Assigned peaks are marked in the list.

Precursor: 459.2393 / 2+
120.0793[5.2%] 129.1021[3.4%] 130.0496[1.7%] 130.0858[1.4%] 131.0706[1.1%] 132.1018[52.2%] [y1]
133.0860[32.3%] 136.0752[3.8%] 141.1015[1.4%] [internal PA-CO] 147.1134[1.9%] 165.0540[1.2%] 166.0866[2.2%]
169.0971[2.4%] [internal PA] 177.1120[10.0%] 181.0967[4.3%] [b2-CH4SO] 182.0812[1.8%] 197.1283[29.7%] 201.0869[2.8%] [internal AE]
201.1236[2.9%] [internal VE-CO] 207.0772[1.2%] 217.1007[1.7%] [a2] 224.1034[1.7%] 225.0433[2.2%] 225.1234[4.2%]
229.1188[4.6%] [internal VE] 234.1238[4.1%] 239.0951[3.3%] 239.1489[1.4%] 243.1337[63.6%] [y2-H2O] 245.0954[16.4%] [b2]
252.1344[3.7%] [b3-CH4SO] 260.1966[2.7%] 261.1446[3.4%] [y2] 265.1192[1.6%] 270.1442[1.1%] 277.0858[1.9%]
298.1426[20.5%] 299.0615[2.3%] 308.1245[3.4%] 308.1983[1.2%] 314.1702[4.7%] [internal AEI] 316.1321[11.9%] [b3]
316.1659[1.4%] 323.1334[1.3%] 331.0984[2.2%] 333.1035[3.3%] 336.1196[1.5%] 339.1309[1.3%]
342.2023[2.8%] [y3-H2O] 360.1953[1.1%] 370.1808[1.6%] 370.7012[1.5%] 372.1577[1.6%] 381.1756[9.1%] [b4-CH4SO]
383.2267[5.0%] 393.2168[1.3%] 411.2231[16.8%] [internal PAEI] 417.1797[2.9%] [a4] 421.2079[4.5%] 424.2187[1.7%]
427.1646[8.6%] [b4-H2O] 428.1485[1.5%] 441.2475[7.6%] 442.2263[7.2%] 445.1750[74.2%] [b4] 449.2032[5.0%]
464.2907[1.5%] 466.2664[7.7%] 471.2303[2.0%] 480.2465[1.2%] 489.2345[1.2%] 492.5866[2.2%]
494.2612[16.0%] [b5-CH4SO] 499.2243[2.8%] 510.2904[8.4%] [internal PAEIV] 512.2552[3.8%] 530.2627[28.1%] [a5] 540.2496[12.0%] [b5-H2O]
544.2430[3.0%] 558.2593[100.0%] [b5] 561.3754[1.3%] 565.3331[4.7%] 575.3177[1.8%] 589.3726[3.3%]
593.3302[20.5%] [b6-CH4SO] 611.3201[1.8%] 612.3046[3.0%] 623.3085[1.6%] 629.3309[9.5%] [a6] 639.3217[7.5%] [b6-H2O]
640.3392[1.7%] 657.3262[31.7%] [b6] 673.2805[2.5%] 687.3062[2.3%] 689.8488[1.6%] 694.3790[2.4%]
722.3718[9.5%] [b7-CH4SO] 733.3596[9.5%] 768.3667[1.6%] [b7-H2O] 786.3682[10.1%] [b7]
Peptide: M[+15.9949]PAEIVEL, 99%
Modified residues: oxidation on M1; Monoisotopic mass: 916.4576 Da; Error: +7.1 ppm; Explained intensity: 68%; Bonds covered: 6 of 7

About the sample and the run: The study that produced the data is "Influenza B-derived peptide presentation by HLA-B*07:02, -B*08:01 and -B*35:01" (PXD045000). Species sampled: Homo sapiens. Experimental condition: strain: C1R.B*35:01; material: B-lymphoblastoid cells; genotype: transfected with HLA-B*35:01; treatment: uninfected; extract: HLA class I peptides immunopurified with W6/32 antibody; fraction: pool 5. No protease was added before measurement. These spectra were measured on Q Exactive.